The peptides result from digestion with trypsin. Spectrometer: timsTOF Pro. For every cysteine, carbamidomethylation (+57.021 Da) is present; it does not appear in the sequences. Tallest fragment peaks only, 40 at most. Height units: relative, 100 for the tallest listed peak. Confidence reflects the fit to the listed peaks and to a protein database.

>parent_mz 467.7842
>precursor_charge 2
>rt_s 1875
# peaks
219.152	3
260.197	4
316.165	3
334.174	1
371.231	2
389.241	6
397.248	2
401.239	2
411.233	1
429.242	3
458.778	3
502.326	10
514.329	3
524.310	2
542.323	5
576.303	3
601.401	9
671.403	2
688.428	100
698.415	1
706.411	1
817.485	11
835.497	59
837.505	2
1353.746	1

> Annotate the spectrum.
y2 +LK (260.197), y3 +E (389.241), y4 +L (502.326), y5 +V (601.401), y6 +S (688.428), y7 +F (835.497), b3 +VFS (334.174), y3-H2O (371.231), y6-NH3 (671.403), y7-H2O (817.485), b3-H2O (316.165), a2 (219.152), p-H2O 2+ (458.778)

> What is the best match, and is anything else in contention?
{"VFSVLELK": "99%"}

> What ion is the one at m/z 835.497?
m/z 835.497 is y7: the last 7 residues (FSVLELK), charge 1+.

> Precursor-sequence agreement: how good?
The expected m/z is 467.7840, making the error +0.4 ppm.

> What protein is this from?
Vacuolar protein sorting-associated protein 13B (AM587_10004746, W2HGC3), residues 102 to 109.

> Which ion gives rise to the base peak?
The signal at m/z 688.428 corresponds to y6, namely the last 6 residues (SVLELK), charge 1+.